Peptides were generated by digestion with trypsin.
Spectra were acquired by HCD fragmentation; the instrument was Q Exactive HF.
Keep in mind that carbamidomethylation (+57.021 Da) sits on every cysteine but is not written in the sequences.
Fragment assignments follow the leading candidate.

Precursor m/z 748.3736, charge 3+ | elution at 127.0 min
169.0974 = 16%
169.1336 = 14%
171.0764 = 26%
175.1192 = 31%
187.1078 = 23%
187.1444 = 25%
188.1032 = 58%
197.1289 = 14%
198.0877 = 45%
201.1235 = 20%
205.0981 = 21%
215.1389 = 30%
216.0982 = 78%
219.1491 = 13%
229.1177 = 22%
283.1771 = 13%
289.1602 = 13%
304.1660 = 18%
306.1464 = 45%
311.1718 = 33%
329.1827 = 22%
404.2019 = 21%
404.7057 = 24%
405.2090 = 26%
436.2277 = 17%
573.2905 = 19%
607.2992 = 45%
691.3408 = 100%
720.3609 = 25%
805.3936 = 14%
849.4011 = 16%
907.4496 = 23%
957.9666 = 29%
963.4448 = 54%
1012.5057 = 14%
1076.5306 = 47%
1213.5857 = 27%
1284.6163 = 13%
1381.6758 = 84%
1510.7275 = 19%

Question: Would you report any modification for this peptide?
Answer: No, nothing to report.

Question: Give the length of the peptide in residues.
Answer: Residues: 19.

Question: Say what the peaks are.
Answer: 175.1192 (y1 +R) | 289.1602 (y2 +N) | 436.2277 (y3 +F) | 573.2905 (y4 +H) | 720.3609 (y5 +F) | 849.4011 (y6 +E) | 963.4448 (y7 +N) | 1076.5306 (y8 +L) | 1213.5857 (y9 +H) | 607.2992 (y9++) | 1284.6163 (y10 +A) | 1381.6758 (y11 +P) | 691.3408 (y11++) | 1510.7275 (y12 +E) | 805.3936 (y13++ +V) | 907.4496 (y15++ +GF) | 957.9666 (y16++ +T) | 216.0982 (b2 +NT) | 329.1827 (b3 +L) | 198.0877 (b2-H2O) | 311.1718 (b3-H2O) | 1012.5057 (b10-H2O) | 188.1032 (a2) | 169.0974 (internal-PA) | 187.1444 (internal-TL-CO) | 197.1289 (internal-TL-H2O) | 201.1235 (internal-VE-CO) | 205.0981 (internal-GF) | 215.1389 (internal-TL) | 229.1177 (internal-VE) | 304.1660 (internal-GFV) | 306.1464 (internal-TGF)

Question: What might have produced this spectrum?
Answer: NTLTGFVEPAHLNEFHFNR (0.99)

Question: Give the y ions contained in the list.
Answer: y1, y2, y3, y4, y5, y6, y7, y8, y9, y10, y11, y12, y13, y15 and y16.